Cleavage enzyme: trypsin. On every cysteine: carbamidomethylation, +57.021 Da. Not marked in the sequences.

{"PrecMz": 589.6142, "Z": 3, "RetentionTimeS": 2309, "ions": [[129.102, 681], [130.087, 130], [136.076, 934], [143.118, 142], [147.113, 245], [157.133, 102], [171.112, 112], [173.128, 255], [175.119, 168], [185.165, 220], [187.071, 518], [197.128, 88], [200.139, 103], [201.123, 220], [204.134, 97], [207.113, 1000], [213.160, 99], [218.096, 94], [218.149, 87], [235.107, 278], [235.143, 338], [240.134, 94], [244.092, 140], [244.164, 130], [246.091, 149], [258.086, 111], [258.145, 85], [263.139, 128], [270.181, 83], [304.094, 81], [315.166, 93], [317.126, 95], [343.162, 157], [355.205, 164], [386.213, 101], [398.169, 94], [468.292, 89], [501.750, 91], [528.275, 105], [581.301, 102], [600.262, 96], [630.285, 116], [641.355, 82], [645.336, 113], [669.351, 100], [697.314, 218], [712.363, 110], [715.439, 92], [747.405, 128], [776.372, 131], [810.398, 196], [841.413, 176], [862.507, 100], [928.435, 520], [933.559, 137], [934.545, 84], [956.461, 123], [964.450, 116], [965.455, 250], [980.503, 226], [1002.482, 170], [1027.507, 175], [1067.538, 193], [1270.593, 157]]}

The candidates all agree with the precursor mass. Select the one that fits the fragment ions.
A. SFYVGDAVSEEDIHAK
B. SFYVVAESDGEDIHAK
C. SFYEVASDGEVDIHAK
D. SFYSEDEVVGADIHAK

Select A (SFYVGDAVSEEDIHAK).

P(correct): 0.99
Peak identities:
y1-H2O	129.102
y1-NH3	130.087
Imm-Y	136.076
y1	147.113
y2-H2O	200.139
y2-NH3	201.123
a2	207.113
y2	218.149
b2	235.107
internal AVS-H2O	240.134
internal GDA	244.092
internal AVS	258.145
internal VGDA	343.162
y3	355.205
b3	398.169
y4	468.292
y6	712.363
y7	841.413
y8	928.435
y9	1027.507
y12	1270.593